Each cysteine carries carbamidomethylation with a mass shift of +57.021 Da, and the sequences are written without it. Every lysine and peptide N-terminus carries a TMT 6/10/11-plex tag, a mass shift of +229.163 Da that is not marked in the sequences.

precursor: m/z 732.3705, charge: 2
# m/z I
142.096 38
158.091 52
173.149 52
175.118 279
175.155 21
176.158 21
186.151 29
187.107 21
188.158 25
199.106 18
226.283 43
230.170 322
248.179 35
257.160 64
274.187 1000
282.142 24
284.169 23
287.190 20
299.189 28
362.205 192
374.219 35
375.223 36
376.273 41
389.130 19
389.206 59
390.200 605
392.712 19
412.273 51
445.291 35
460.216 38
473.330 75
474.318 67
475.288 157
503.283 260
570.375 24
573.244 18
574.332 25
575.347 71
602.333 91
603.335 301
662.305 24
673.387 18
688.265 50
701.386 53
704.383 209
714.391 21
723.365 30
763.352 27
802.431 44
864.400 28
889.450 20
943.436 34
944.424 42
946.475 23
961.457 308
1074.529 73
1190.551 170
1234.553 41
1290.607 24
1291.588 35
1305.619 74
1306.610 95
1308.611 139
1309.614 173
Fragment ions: 175.118: y(1) +R | 274.187: y(2) +V | 662.305: y(6) | 763.352: y(7) +T | 864.400: y(8) +T | 961.457: y(9) +P | 1074.529: y(10) +I | 390.200: b(1) +C | 503.283: b(2) +I | 701.386: b(4) +PT | 802.431: b(5) +T | 889.450: b(6) +S | 946.475: b(7) +G | 1190.551: b(9) +ED | 158.091: y(1)-NH3 | 257.160: y(2)-NH3 | 943.436: y(9)-H2O | 944.424: y(9)-NH3 | 362.205: a(1) | 475.288: a(2) | 673.387: a(4) | 723.365: prec-H2O²⁺ | 199.106: internal PT | 389.130: internal SGED | 230.170: intact tag
Best match: CIPTTSGEDVR (firm)
Mods: only the fixed ones; Elemental formula: C57[13C]4H103N16[15N]O22S; Precursor mass error: -1.7 ppm; Matched intensity: 63%; Bonds covered: 9 of 10; Protein: Utrophin (UTRN, P46939); Location: 3117-3127; Organism: Homo sapiens

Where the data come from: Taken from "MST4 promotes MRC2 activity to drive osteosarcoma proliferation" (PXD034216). Organism of origin: Homo sapiens. The protein sample was treated with trypsin for digestion. Instrument: Orbitrap Fusion, HCD.